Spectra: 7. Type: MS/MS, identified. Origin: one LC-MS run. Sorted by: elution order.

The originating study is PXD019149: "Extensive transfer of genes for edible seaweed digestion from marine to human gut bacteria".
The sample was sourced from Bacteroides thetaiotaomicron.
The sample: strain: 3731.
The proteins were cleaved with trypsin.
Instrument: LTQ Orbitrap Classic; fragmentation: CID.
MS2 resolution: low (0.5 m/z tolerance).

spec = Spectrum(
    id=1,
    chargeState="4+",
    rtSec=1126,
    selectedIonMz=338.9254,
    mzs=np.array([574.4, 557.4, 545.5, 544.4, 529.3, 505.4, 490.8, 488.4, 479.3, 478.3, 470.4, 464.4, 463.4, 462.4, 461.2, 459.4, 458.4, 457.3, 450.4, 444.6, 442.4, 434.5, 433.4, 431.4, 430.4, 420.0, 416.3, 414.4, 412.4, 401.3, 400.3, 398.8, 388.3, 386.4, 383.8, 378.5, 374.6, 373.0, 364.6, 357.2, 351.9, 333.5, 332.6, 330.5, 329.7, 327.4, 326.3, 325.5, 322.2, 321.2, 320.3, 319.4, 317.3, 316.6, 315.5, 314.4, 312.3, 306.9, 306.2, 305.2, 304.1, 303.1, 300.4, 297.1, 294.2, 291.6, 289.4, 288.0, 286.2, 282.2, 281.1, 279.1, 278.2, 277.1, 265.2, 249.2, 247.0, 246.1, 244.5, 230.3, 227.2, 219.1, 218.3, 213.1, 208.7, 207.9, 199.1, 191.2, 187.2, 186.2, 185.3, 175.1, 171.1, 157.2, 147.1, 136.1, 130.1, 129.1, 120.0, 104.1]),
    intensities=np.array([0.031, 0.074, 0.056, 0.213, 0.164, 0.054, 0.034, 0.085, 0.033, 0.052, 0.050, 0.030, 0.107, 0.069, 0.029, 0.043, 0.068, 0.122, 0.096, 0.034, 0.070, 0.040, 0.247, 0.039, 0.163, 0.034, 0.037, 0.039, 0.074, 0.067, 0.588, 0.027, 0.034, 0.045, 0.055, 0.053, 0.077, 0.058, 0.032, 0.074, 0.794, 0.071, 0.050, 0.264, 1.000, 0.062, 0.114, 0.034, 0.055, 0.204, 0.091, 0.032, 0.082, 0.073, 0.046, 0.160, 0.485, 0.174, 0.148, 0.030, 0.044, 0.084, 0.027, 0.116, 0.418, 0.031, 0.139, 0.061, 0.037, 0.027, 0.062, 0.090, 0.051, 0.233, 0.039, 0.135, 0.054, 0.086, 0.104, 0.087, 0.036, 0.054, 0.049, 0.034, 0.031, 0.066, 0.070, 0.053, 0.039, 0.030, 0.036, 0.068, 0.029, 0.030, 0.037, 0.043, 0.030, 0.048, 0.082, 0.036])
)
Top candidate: SREDYDAQLKK - 95%
Calculated mass: 1351.6732 Da
Precursor mass error: -0.5 ppm
Backbone bonds with an ion: 5 of 10
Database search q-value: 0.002
Order taken from the database: S1-D4, A7-Q8, L9-K10
Ions assigned: immonium Y = 136.1, y1 = 147.1, y7^3+ = 289.4, y5^2+ = 294.2, b5-18^2+ = 317.3, b5^2+ = 326.3, y6^2+ = 351.9, y3 = 388.3, y7^2+ = 433.4, b4 = 488.4

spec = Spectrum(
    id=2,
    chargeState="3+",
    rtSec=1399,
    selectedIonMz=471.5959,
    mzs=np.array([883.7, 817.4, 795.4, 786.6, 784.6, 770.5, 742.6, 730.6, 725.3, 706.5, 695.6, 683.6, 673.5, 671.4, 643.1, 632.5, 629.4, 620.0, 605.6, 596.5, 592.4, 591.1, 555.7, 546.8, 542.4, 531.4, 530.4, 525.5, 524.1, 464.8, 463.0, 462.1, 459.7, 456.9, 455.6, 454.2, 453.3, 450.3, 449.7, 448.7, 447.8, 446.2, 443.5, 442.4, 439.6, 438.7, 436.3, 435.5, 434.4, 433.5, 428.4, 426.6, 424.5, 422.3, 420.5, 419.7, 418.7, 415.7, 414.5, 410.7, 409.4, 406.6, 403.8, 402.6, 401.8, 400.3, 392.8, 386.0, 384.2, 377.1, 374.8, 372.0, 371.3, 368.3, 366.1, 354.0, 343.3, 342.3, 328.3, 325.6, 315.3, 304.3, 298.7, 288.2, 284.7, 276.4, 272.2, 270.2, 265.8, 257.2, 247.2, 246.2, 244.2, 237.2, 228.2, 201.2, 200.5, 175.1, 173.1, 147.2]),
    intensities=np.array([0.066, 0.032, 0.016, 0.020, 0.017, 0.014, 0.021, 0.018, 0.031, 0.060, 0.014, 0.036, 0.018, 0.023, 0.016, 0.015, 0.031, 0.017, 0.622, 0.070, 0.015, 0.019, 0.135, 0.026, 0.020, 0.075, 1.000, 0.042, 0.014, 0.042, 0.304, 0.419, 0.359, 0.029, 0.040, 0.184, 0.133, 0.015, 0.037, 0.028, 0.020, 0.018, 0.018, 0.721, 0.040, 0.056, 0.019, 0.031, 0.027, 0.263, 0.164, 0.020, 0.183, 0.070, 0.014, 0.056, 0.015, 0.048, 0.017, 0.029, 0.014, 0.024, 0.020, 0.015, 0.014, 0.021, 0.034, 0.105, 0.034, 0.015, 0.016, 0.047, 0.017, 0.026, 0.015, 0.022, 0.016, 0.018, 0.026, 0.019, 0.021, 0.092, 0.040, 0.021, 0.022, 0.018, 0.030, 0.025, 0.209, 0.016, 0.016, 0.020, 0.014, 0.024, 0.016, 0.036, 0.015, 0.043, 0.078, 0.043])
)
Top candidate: KKEPISTVPEER - 99%
Calculated mass: 1411.7671 Da
Precursor mass error: -0.9 ppm
Backbone bonds with an ion: 5 of 11
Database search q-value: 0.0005
Organism: Bacteroides thetaiotaomicron
Order taken from the database: K1-I5, P9-E10, E11-R12
Ions assigned: y4^2+ = 265.8, y2 = 304.3, b3-18 = 368.3, b7^2+ = 392.8, b8-18^2+ = 433.5, b8^2+ = 442.4, y4 = 530.4, y4 isotope = 531.4, b10^2+ = 555.7, b5 = 596.5, y5 = 629.4, b6 = 683.6, y7 = 817.4, b8 = 883.7

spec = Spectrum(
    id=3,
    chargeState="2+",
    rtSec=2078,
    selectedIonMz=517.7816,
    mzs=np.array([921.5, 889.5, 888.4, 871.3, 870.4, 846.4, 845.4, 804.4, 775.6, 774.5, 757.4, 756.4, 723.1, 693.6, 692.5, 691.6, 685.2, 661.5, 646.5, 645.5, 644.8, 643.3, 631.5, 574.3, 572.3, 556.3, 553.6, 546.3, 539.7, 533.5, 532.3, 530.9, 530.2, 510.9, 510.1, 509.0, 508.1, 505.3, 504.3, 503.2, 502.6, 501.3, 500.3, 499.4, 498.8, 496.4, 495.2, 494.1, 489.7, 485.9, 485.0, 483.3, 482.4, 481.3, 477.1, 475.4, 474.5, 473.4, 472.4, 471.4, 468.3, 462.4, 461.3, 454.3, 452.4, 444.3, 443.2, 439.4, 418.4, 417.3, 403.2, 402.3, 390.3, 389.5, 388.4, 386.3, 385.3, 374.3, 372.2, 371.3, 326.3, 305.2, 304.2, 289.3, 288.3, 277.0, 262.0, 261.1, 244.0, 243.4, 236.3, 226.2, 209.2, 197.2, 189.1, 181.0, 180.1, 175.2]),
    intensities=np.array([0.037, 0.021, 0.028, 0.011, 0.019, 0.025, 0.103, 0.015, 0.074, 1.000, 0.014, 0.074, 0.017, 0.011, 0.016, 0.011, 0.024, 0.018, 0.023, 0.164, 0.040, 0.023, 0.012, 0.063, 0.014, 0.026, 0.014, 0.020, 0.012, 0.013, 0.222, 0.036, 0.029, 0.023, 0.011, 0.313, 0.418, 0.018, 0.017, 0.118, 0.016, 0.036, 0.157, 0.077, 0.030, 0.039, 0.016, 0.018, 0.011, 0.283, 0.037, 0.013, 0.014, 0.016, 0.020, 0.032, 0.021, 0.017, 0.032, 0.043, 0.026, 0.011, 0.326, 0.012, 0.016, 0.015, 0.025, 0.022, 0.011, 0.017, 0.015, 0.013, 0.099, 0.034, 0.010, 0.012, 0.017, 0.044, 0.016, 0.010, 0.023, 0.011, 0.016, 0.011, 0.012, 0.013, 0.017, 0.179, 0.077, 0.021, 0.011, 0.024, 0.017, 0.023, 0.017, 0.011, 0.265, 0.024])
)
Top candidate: LM(+15.99)ELASINK - 99%
Calculated mass: 1033.5478 Da
Precursor mass error: +0.8 ppm
Backbone bonds with an ion: 7 of 8
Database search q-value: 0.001
Order taken from the database: I7-N8
Ions assigned: b2 or y2 = 261.1, y3 = 374.3, b3 = 390.3, y4-18 = 443.2, y4 = 461.3, y4 isotope = 462.4, b4 = 503.2, b4 isotope = 504.3, y5 = 532.3, y5 isotope = 533.5, a5 = 546.3, b5-18 = 556.3, b5 = 574.3, b6-18 = 643.3, y6 = 645.5, y6 isotope = 646.5, y7 = 774.5, y7 isotope = 775.6, b8 = 888.4, y8 = 921.5

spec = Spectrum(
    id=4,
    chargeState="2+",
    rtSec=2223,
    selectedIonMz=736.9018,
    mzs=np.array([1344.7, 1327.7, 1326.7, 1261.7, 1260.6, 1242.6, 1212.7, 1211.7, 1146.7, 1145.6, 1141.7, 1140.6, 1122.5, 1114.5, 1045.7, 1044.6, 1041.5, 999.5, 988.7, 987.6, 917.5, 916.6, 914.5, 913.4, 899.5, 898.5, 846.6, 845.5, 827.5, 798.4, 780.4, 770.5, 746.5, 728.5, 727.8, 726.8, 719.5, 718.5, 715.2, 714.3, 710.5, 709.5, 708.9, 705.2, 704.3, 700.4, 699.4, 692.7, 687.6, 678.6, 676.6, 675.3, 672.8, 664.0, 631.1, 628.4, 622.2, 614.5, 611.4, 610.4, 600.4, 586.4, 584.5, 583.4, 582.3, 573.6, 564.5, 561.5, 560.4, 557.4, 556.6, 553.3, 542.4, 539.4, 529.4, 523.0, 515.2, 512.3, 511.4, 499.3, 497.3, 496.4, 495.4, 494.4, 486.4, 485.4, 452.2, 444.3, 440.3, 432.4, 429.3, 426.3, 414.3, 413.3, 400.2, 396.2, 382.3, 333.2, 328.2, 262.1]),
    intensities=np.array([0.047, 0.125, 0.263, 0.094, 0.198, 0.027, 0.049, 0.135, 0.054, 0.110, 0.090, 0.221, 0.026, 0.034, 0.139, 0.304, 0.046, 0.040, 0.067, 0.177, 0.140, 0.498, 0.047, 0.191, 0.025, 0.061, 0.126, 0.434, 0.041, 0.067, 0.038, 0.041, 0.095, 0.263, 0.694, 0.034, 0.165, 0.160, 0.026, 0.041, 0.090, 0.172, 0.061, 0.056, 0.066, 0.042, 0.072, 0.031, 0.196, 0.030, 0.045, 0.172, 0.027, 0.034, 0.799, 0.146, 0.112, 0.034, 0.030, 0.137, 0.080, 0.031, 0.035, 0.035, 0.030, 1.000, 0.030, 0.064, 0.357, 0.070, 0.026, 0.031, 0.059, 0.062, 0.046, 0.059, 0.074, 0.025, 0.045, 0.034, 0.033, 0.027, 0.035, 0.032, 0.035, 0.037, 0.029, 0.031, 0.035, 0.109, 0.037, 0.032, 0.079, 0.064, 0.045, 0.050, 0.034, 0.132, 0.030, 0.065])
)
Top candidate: VLDTGAAVADKVADK - 99%
Calculated mass: 1471.7882 Da
Precursor mass error: +0.6 ppm
Backbone bonds with an ion: 14 of 14
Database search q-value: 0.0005
Order taken from the database: none
Ions assigned: y2 = 262.1, b3 = 328.2, y3 = 333.2, b4 = 429.3, y4 = 432.4, y5-18 = 542.4, b6 = 557.4, y5 = 560.4, y5 isotope = 561.5, y12^2+ = 573.6, a7 = 600.4, b7-18 = 610.4, b7-18 isotope = 611.4, b7 = 628.4, y13^2+ = 631.1, y6 = 675.3, y14^2+ = 687.6, a8 = 699.4, b8-18 = 709.5, b8-18 isotope = 710.5, precursor-18^2+ = 727.8, y7 = 746.5, a9 = 770.5, b9-18 = 780.4, b9 = 798.4, y8-18 = 827.5, y8 = 845.5, y8 isotope = 846.6, y9-18 = 898.5, b10 = 913.4, b10 isotope = 914.5, y9 = 916.6, y9 isotope = 917.5, y10 = 987.6, y10 isotope = 988.7, y11 = 1044.6, y11 isotope = 1045.7, b12 = 1140.6, b12 isotope = 1141.7, y12 = 1145.6, y12 isotope = 1146.7, b13 = 1211.7, b13 isotope = 1212.7, y13-18 = 1242.6, y13 = 1260.6, y13 isotope = 1261.7, b14 = 1326.7, b14 isotope = 1327.7

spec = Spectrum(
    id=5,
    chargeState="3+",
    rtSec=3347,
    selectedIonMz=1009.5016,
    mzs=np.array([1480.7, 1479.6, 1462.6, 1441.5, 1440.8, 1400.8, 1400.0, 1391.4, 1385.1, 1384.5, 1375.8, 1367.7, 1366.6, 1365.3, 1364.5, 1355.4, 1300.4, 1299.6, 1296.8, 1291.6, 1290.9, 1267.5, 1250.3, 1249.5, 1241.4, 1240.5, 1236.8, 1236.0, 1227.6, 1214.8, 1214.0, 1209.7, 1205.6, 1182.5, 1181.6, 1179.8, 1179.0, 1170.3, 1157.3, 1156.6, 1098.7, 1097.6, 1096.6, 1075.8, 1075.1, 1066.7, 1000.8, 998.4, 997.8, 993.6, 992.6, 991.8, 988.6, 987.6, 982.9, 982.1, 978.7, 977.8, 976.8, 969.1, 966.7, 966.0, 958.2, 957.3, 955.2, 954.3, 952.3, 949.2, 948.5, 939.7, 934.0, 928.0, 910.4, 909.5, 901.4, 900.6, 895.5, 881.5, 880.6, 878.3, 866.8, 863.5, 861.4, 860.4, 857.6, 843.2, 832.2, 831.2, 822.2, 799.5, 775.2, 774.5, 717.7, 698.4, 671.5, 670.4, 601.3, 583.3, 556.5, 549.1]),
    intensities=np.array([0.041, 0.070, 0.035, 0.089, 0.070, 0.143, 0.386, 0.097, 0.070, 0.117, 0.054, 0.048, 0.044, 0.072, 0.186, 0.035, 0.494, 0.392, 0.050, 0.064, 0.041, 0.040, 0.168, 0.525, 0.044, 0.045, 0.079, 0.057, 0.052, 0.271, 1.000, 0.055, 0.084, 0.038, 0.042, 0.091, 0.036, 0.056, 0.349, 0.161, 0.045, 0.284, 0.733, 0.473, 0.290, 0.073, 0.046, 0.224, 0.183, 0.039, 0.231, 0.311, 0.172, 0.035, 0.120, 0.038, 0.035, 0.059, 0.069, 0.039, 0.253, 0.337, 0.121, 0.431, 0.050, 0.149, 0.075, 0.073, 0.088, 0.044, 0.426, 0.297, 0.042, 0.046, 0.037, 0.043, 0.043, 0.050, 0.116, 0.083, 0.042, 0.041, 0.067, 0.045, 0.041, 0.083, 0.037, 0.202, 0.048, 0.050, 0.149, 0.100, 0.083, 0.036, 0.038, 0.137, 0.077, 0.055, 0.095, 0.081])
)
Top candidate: VEAETANYNQM(+15.99)VINHSISPLENPAQIK - 99%
Calculated mass: 3025.4815 Da
Precursor mass error: +0.5 ppm
Backbone bonds with an ion: 19 of 26
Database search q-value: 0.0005
Organism: Bacteroides thetaiotaomicron
Order taken from the database: V1-E2, T5-A6, N9-Q10, S18-L20, P23-Q25
Ions assigned: y5 = 556.5, b6-18 = 583.3, b6 = 601.3, y6 = 670.4, y6 isotope = 671.5, y13^2+ = 717.7, y14^2+ = 774.5, y7 = 799.5, y15^2+ = 831.2, b8-18 = 860.4, b8 = 878.3, y16^2+ = 880.6, b16^2+ = 909.5, y25^3+ = 934.0, y17^2+ = 954.3, b17^2+ = 966.0, y19^2+ = 1075.1, y10 = 1096.6, y10 isotope = 1097.6, y20^2+ = 1156.6, y11 = 1209.7, y21^2+ = 1214.0, y22^2+ or b11-18 = 1249.5, b11 = 1267.5, y12 = 1296.8, y23^2+ = 1299.6, y24^2+ = 1364.5, b12 = 1366.6, b25^2+ = 1384.5, y25^2+ = 1400.0, b26^2+ = 1440.8, b13 = 1479.6, b13 isotope = 1480.7

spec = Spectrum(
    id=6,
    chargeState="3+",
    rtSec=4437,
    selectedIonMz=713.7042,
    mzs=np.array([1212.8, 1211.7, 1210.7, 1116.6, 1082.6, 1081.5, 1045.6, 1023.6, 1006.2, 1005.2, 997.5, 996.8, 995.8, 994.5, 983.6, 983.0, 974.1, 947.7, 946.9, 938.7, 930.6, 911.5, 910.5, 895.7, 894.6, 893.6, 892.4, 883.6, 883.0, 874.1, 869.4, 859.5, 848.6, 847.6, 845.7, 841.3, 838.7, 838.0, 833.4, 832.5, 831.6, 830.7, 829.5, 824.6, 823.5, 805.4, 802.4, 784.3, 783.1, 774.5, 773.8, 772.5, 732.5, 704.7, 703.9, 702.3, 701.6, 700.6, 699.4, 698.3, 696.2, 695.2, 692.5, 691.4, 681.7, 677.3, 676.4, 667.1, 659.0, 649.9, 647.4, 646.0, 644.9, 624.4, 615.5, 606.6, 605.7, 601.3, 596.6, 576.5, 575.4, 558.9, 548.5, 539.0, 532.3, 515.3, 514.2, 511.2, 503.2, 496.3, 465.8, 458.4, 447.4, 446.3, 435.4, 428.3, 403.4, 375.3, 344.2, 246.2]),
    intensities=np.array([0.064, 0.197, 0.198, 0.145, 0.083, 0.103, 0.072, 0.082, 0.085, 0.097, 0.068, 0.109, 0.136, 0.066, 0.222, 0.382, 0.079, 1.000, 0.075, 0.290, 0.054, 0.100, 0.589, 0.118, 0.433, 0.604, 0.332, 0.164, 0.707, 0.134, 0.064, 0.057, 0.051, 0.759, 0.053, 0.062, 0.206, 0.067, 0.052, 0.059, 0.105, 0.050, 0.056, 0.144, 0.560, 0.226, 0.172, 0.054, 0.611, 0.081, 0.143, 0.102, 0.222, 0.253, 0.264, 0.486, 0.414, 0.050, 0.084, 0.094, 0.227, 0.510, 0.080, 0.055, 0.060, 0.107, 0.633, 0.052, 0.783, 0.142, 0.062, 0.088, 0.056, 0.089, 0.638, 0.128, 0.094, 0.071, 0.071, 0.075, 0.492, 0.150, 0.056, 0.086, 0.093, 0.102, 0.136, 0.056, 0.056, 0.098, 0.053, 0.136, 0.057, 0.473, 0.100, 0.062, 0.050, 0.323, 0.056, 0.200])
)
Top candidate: KVTEPYLVDALSFTEAEAR - 99%
Calculated mass: 2138.0895 Da
Precursor mass error: +0.6 ppm
Backbone bonds with an ion: 13 of 18
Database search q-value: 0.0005
Order taken from the database: K1-E4, P5-L7
Ions assigned: y2 = 246.2, y3 = 375.3, y4-18 = 428.3, y4 = 446.3, y4 isotope = 447.4, b4 = 458.4, b8^2+ = 465.8, y10-18^2+ = 539.0, b10^2+ = 558.9, y5 = 575.4, y5 isotope = 576.5, y11^2+ = 605.7, b11-18^2+ = 606.6, b11^2+ = 615.5, y12-18^2+ = 646.0, b12-18^2+ = 649.9, b12^2+ = 659.0, y6 = 676.4, y6 isotope = 677.3, b13^2+ = 732.5, b14^2+ = 783.1, y7 = 823.5, y7 isotope = 824.6, b7 = 831.6, b15-18^2+ = 838.7, b15^2+ = 847.6, b16-18^2+ = 874.1, b16^2+ = 883.0, y8 = 910.5, y8 isotope = 911.5, b8 = 930.6, b17-18^2+ = 938.7, b17^2+ = 947.7, b18-18^2+ = 974.1, b18^2+ = 983.0, y9 = 1023.6, b9 = 1045.6, b10 = 1116.6

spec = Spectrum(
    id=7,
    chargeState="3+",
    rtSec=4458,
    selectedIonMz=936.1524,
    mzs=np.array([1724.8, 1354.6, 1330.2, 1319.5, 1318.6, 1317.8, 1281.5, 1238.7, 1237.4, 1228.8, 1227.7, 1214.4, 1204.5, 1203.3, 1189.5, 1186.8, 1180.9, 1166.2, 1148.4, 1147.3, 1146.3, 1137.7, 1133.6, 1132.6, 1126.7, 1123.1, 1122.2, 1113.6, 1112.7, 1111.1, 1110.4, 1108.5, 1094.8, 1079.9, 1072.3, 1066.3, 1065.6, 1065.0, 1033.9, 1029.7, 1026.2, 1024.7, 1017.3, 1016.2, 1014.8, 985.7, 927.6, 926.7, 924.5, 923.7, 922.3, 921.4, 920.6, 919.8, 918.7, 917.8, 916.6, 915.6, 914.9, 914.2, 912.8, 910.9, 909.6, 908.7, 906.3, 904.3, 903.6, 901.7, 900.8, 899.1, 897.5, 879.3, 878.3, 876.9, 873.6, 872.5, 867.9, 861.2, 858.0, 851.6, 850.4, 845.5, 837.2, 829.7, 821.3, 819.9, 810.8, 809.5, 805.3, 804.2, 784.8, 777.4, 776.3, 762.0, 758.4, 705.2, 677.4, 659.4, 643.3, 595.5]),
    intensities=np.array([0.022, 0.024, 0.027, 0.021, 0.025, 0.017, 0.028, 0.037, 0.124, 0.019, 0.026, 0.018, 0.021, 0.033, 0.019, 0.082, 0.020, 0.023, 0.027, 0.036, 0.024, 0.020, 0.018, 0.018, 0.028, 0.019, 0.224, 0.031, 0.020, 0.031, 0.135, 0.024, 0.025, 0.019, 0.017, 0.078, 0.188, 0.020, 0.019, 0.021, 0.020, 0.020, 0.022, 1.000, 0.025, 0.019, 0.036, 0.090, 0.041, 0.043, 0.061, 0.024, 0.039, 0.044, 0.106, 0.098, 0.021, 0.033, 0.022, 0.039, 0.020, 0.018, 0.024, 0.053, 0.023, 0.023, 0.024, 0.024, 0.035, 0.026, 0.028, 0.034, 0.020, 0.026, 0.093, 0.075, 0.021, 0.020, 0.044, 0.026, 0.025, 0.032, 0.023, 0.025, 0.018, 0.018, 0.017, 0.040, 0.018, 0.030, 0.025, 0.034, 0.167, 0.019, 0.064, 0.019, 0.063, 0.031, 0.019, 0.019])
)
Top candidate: VAYTELVPEITQEPDYEKALAAVKE - 90%
Calculated mass: 2805.4324 Da
Precursor mass error: +1.1 ppm
Backbone bonds with an ion: 7 of 24
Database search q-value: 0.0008
Organism: Bacteroides thetaiotaomicron
Order taken from the database: V1-Y3, E9-E17, K18-E25
Ions assigned: b6 = 677.4, b7-18 = 758.4, b7 = 776.3, b7 isotope = 777.4, y8 = 829.7, b8 = 873.6, y18^2+ = 1016.2, y19^2+ = 1065.6, y20^2+ = 1122.2, y21^2+ = 1186.8, y22^2+ = 1237.4